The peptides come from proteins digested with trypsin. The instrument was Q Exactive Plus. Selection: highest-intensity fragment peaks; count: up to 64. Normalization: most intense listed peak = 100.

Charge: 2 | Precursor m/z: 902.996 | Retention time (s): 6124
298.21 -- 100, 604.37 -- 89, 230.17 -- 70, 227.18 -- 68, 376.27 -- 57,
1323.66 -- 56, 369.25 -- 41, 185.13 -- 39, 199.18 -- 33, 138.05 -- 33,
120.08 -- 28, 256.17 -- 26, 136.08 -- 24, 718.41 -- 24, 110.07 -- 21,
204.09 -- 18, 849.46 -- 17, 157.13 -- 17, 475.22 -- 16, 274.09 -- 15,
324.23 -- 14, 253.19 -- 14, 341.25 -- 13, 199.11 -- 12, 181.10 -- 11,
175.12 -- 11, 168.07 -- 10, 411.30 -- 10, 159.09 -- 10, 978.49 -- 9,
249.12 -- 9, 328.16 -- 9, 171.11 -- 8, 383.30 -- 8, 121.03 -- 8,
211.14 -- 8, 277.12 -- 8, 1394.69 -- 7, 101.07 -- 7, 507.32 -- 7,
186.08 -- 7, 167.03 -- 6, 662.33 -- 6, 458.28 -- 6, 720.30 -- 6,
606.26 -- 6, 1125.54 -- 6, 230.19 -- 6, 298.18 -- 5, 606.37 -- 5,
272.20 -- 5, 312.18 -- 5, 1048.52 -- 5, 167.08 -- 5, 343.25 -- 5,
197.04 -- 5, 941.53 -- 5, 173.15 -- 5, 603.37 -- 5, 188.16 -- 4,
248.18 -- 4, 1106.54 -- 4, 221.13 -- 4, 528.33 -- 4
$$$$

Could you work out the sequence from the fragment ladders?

The precursor ion (m/z 902.996, charge 2+) has a neutral mass of 1803.977 Da.

With water plus a proton (19.018) as the starting point, the y ladder from the C-terminus reads:
y1 376.27: +357.25 = K(+229.16)
y2 507.32: +131.05 = M
y3 604.37: +97.05 = P
y4 718.41: +114.04 = N
y5 849.46: +131.05 = M
y6 978.49: +129.03 = E
y? 1323.66: +345.17 = a gap (residues unknown)
y? 1394.69: +71.03 = A
Last y -> MH+ (whole peptide): 410.29 = a gap (residues unknown)

b series, reading in from the N-terminus, initial value a proton (1.007):
b2 227.18: +226.17 = a mass that would fit L/I + L/I
b3 298.21: +71.03 = A
b4 411.30: +113.09 = L/I

Combined: (226.17 Da)ALA(345.17 Da)EMNPMK(tmt). These steps give only the mass of each gap. Read L as L or I.

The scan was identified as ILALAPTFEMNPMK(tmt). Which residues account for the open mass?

226.17 Da is IL, whose residues add up to 226.168.
345.17 Da is PTF, whose residues add up to 345.169.
The whole peptide comes to 1803.983 Da, against 1803.977 measured.

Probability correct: 0.99
Interpreted peaks:
- Imm-F, 120.08
- internal LA-CO, 157.13
- internal PT-CO, 171.11
- internal PT-H2O, 181.10
- internal LA, 185.13
- internal PT, 199.11
- a2, 199.18
- internal TF-CO, 221.13
- b2, 227.18
- intact tag, 230.17
- internal TF, 249.12
- internal ALA, 256.17
- internal FE, 277.12
- b3, 298.21
- internal LALA, 369.25
- y1, 376.27
- a4, 383.30
- b4, 411.30
- internal PTFE, 475.22
- y2, 507.32
- y3, 604.37
- internal PTFEM, 606.26
- y9²⁺, 662.33
- y4, 718.41
- internal PTFEMN, 720.30
- y5, 849.46
- y6, 978.49
- y9, 1323.66
- y10, 1394.69